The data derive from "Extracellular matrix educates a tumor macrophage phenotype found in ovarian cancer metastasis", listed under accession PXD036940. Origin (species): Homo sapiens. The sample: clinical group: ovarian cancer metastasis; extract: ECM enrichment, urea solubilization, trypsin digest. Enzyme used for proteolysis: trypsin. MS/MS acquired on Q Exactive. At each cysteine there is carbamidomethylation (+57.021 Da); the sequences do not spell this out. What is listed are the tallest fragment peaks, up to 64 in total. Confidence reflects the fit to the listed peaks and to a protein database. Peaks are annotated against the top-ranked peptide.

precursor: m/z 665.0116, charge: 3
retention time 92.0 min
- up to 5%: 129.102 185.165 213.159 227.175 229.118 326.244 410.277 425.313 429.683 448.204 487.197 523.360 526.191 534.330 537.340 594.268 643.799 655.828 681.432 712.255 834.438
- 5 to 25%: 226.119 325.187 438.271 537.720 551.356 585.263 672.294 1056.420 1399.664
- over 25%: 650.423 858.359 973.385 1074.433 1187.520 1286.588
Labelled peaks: y4 448.204, y5 +H 585.263, y6 +S 672.294, y8 +GE 858.359, y8++ 429.683, y9 +D 973.385, y9++ 487.197, y10 +T 1074.433, y10++ 537.720, y11 +I 1187.520, y11++ 594.268, y12 +V 1286.588, y12++ 643.799, y13 +I 1399.664, y10-H2O 1056.420, a2 129.102, internal VL-CO 185.165, internal VL 213.159, internal PQ 226.119, internal LI 227.175, internal VPQ 325.187, internal VLI 326.244, internal VLIV 425.313, internal PQVL 438.271, internal PQVLI 551.356, internal PQVLIV 650.423
Assignment: GVPQVLIVITDGESHDADK (prob. 99%)
Theoretical neutral mass: 1992.0164 Da | Precursor mass error: -1.7 ppm | Intensity explained: 94% | Cleavages seen: 9 of 18 | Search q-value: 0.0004 | From protein: Collagen alpha-6(VI) chain (COL6A6, A6NMZ7) | Location: 910-928 | Protein's organism: Homo sapiens | Neutral mass: 1992.013 Da | Order taken from the database: G1-L6, G12-E13, D16-K19